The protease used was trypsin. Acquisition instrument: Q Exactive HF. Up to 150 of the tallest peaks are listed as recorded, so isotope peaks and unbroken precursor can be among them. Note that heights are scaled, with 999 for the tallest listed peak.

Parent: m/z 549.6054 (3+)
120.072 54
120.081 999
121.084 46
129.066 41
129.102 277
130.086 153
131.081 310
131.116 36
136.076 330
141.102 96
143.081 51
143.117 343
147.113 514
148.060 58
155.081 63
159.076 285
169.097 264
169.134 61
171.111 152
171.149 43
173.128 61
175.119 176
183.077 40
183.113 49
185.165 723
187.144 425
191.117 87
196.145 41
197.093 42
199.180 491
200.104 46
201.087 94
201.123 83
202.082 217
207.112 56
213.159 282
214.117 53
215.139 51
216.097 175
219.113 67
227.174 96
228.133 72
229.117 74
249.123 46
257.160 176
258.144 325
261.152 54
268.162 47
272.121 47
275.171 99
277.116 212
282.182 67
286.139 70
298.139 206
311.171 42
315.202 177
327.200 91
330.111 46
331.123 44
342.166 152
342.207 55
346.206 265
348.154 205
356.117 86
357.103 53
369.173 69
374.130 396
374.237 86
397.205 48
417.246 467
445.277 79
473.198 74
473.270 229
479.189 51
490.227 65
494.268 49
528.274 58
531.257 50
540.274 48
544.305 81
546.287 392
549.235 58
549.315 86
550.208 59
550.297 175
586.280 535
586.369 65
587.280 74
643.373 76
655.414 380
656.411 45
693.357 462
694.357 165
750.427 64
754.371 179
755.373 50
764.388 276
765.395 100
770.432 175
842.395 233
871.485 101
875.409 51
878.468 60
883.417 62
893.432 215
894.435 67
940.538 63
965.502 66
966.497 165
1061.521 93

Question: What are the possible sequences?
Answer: IVNSGDPAEAFEAAQK
Probability correct: 99%
Competing matches: none found

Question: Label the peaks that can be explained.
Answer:
* 147.113 = y1
* 275.171 = y2
* 346.206 = y3
* 417.246 = y4
* 546.287 = y5
* 693.357 = y6
* 764.388 = y7
* 893.432 = y8
* 1061.521 = y10
* 531.257 = y10++
* 213.159 = b2
* 327.200 = b3
* 586.280 = b6
* 754.371 = b8
* 883.417 = b9
* 129.102 = y1-H2O
* 130.086 = y1-NH3
* 257.160 = y2-H2O
* 258.144 = y2-NH3
* 528.274 = y5-H2O
* 397.205 = b4-NH3
* 185.165 = a2
* 141.102 = internal PA-CO
* 143.081 = internal AA
* 169.097 = internal PA
* 183.077 = internal AE-H2O
* 191.117 = internal AF-CO
* 200.104 = internal AQ
* 201.087 = internal AE
* 202.082 = internal NS
* 214.117 = internal VN
* 219.113 = internal AF
* 249.123 = internal FE-CO
* 272.121 = internal AEA
* 277.116 = internal FE
* 298.139 = internal PAE
* 348.154 = internal EAF
* 369.173 = internal PAEA
* 374.130 = internal NSGD
* 120.081 = imm(F)
* 121.084 = imm(F) isotope
* 587.280 = b6 isotope
* 694.357 = y6 isotope
* 755.373 = b8 isotope
* 765.395 = y7 isotope
* 894.435 = y8 isotope